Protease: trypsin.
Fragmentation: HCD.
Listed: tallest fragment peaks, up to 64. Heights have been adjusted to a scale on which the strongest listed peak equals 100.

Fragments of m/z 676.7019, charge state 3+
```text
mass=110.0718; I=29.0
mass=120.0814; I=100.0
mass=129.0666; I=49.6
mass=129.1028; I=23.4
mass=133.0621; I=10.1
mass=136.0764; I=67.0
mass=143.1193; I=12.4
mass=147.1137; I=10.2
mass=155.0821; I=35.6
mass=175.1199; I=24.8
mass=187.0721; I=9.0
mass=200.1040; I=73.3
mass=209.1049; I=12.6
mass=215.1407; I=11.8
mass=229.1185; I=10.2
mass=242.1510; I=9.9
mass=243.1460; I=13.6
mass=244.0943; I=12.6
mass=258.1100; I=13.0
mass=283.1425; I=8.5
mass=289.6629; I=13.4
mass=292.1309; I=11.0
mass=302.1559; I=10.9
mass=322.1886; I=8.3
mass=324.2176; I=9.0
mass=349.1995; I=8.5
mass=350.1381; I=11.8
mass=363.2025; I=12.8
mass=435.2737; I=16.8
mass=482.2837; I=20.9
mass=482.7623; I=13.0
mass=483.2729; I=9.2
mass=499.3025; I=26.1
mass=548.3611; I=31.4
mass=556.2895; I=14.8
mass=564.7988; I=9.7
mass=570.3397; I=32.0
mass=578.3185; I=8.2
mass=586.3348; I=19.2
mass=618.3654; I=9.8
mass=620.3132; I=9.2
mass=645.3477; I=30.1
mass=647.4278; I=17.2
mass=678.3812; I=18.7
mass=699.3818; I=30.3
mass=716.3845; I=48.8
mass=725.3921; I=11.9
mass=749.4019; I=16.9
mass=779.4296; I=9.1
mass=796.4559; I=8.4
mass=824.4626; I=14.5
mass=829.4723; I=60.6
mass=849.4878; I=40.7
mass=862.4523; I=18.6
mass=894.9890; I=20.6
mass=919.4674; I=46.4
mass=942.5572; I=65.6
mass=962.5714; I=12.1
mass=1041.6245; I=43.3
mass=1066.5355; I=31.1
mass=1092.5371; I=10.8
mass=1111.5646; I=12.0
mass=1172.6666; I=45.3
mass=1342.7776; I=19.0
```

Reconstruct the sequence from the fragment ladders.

Precursor neutral mass is 2027.084 Da (m/z 676.7019, charge state 3+).

y ladder from the C-terminus, baseline water + proton = 19.018:
y1 175.1199: +156.1021 = R
y(n) 499.3025: +324.1826 = an unread stretch
y(n) 570.3397: +71.0372 = A
y(n) 699.3818: +129.0421 = E
y(n) 862.4523: +163.0705 = Y
y(n) 919.4674: +57.0151 = G
y(n) 1066.5355: +147.0681 = F
What is left from the last y ion to MH+: 961.56 = an unread stretch

For the b series, read from the N-terminus and start from a proton (1.007):
b2 209.1049: +208.0976 = tentatively A + H, order unknown
b3 322.1886: +113.0837 = L/I
b4 435.2737: +113.0851 = L/I
b5 548.3611: +113.0874 = L/I
b6 647.4278: +99.0667 = V
b8 849.4878: +202.0600 = tentatively A + M, or C + V, or D + S, order unknown
b9 962.5714: +113.0836 = L/I

What the steps support is <208.0976>LLLV<202.0600>LFGYEA<324.1826>R; they leave the rest open. L is written for L/I.

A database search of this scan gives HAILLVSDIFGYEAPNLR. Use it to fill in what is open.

208.0976: HA, 208.096 by calculation
202.0600: SD, 202.059 by calculation
324.1826: PNL, 324.180 by calculation
Calculated mass 2027.084 Da; observed 2027.084 Da.

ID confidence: 0.99
Assignments:
Imm-F: 120.0814
Imm-Y: 136.0764
y8: 919.4674
b8: 849.4878
y5: 570.3397
b5: 548.3611
y9: 1066.5355
y6: 699.3818
Imm-H: 110.0718
y4: 499.3025
y1: 175.1199
y7: 862.4523
b6: 647.4278
b4: 435.2737
b2: 209.1049
b9: 962.5714
GYE internal: 350.1381
b6++: 324.2176
APN internal: 283.1425
b3: 322.1886